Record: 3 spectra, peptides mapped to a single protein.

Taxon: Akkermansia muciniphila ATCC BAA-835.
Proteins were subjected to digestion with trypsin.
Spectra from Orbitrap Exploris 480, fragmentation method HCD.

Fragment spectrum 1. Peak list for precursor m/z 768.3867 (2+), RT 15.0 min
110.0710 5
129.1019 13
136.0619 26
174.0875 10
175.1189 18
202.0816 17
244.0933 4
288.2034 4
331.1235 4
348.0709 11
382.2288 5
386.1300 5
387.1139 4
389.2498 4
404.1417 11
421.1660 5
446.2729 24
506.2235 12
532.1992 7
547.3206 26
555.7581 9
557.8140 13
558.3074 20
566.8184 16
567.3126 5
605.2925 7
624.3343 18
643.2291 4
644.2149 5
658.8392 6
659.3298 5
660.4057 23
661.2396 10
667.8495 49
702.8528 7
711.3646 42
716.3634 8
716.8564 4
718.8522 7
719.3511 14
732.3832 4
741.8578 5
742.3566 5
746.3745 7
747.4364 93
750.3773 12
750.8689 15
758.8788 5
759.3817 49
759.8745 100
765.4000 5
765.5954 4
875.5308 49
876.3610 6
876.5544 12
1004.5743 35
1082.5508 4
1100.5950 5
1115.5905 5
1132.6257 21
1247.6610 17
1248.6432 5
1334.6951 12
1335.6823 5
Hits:
#1 NSSDQEKSLTGTLR, 99%
Annotated peaks: a2+ 174.0875 | y1+ 175.1189 | b2+ 202.0816 | DQ internal 244.0933 | y2+ 288.2034 | SDQ internal 331.1235 | b4-H2O+ 386.1300 | b4-NH3+ 387.1139 | y3+ 389.2498 | b4+ 404.1417 | y4+ 446.2729 | b5+ 532.1992 | y5+ 547.3206 | y10-H2O++ 557.8140 | y10-NH3++ 558.3074 | y10++ 566.8184 | y11++ 624.3343 | b6-H2O+ 643.2291 | b6-NH3+ 644.2149 | y12-H2O++ 658.8392 | y12-NH3++ 659.3298 | y6+ 660.4057 | b6+ 661.2396 | y12++ 667.8495 | y13-NH3++ 702.8528 | y13++ 711.3646 | y7+ 747.4364 | prec-H2O++ 759.3817 | prec-NH3++ 759.8745 | y8+ 875.5308 | y9+ 1004.5743 | y10+ 1132.6257 | y11+ 1247.6610 | y12+ 1334.6951

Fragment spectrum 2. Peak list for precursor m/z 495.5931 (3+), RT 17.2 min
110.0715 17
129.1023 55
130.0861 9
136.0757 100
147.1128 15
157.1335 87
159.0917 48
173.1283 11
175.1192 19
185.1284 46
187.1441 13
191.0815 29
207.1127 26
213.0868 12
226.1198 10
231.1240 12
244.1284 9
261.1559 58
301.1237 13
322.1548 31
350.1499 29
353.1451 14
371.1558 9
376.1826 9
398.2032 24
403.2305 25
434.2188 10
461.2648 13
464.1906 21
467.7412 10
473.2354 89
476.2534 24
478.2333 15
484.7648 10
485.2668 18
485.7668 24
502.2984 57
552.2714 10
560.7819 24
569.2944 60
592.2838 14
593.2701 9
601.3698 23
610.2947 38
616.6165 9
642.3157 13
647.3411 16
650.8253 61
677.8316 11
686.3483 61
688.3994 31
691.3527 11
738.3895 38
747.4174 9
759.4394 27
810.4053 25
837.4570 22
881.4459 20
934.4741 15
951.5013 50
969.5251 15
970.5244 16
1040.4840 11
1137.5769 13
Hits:
#1 LAYWNVKHPDNK, 99%
Annotated peaks: Imm-H 110.0715 | y1-H2O+ 129.1023 | y1-NH3+ 130.0861 | Imm-Y 136.0757 | y1+ 147.1128 | a2+ 157.1335 | Imm-W 159.0917 | b2+ 185.1284 | PD internal 213.0868 | y2-NH3+ 244.1284 | y2+ 261.1559 | YW-CO internal 322.1548 | YW internal 350.1499 | y3+ 376.1826 | y10+++ 434.2188 | YWN internal 464.1906 | y8-NH3++ 467.7412 | y4+ 473.2354 | y8++ 476.2534 | y9-NH3++ 560.7819 | y9++ 569.2944 | y5-H2O+ 592.2838 | y5-NH3+ 593.2701 | y5+ 610.2947 | y10-NH3++ 642.3157 | y10++ 650.8253 | y11-NH3++ 677.8316 | y11++ 686.3483 | y6+ 738.3895 | y7+ 837.4570 | y8-NH3+ 934.4741 | y8+ 951.5013 | y9+ 1137.5769
Likely co-fragmented peptide: ETASVVLDR (2+), giving y1+ 175.1192 | y3+ 403.2305 | y4+ 502.2984 | y5+ 601.3698 | y6+ 688.3994 | y7+ 759.4394

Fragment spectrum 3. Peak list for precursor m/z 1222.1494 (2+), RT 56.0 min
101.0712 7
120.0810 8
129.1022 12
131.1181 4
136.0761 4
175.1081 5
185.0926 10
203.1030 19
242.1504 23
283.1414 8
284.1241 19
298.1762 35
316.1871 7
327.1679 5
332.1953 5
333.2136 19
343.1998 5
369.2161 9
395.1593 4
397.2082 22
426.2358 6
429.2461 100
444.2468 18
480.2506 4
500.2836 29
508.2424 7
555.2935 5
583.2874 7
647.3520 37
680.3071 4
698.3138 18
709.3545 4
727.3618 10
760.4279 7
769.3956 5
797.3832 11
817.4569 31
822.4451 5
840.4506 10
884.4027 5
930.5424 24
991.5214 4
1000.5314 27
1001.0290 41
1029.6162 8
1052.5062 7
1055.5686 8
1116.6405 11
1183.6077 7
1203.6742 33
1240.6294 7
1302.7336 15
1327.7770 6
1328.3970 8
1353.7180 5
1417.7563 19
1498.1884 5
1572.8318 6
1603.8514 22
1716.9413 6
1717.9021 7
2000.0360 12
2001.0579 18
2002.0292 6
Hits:
#1 TTLQPGEIWDVSSVLGIFAPGQK, 99%
Annotated peaks: Imm-Q 101.0712 | Imm-F 120.0810 | y1-H2O+ 129.1022 | a2+ 175.1081 | b2-H2O+ 185.0926 | b2+ 203.1030 | LQ internal 242.1504 | QPG internal 283.1414 | PGE internal 284.1241 | b3-H2O+ 298.1762 | b3+ 316.1871 | y3+ 332.1953 | TLQ internal 343.1998 | PGEI internal 397.2082 | b4-H2O+ 426.2358 | y4+ 429.2461 | b4+ 444.2468 | y5+ 500.2836 | PGEIW internal 583.2874 | y6+ 647.3520 | PGEIWD internal 698.3138 | b7-H2O+ 709.3545 | b7+ 727.3618 | y7+ 760.4279 | y8+ 817.4569 | b8-H2O+ 822.4451 | b8+ 840.4506 | y9+ 930.5424 | y19-H2O++ 991.5214 | y19++ 1000.5314 | y19++ M+1 1001.0290 | y10+ 1029.6162 | y11+ 1116.6405 | y12+ 1203.6742 | b11+ 1240.6294 | y13+ 1302.7336 | y14+ 1417.7563 | y15+ 1603.8514 | y16+ 1716.9413 | y19+ 2000.0360

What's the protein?
Enterotoxin (Amuc_0216, B2UMB0).

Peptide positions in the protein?
TTLQPGEIWDVSSVLGIFAPGQK (377-399), LAYWNVKHPDNK (523-534), NSSDQEKSLTGTLR (775-788).

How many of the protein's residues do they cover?
6% coverage, from 49 of 845 residues.